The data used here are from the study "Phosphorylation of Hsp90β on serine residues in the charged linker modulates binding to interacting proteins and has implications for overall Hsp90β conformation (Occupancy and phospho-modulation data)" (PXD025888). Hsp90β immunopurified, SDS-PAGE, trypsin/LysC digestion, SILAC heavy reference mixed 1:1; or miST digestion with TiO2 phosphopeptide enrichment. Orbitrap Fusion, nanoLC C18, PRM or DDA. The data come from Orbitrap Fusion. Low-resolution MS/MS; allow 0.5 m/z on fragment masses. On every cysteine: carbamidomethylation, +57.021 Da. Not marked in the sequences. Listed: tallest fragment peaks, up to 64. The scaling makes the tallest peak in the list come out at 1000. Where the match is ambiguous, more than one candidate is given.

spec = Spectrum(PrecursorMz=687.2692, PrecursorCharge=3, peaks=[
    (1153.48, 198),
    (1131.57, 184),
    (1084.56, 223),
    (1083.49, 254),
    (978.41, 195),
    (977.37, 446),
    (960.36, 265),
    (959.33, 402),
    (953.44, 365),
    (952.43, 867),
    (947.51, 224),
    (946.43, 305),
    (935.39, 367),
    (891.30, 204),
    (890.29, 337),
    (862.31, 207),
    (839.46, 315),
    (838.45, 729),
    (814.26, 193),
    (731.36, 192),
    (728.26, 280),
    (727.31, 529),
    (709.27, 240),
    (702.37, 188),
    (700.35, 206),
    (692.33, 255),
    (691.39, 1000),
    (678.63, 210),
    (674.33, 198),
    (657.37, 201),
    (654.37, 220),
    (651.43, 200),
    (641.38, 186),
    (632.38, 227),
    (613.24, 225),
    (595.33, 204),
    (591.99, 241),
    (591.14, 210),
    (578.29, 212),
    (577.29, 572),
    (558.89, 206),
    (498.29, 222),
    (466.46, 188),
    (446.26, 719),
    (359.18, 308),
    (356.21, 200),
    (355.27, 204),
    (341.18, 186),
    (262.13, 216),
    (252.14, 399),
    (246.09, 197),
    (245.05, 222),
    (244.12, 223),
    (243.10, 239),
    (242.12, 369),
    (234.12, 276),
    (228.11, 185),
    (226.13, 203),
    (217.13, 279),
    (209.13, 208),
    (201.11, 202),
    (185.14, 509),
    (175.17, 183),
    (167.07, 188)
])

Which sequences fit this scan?
GGHMDDGGYSMNFNMSSSR(+10.01), 99%

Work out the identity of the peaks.
185.14 y1 +R(+10.01); 359.18 y3 +SS; 446.26 y4 +S; 577.29 y5 +M; 691.39 y6 +N; 838.45 y7 +F; 952.43 y8 +N; 1083.49 y9 +M; 252.14 b3 +GGH; 498.29 b5 +MD; 613.24 b6 +D; 727.31 b8 +GG; 890.29 b9 +Y; 977.37 b10 +S; 341.18 y3-H2O; 674.33 y6-NH3; 935.39 y8-NH3; 1153.48 y10-NH3; 234.12 b3-H2O; 709.27 b8-H2O; 959.33 b10-H2O; 578.29 y5 isotope; 692.33 y6 isotope; 728.26 b8 isotope; 891.30 b9 isotope; 953.44 y8 isotope; 960.36 b10-H2O isotope; 978.41 b10 isotope

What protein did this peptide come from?
RNA-binding motif protein, X chromosome (RBMX, P38159), residues 126 to 144; number of other genes with the same peptide: 1.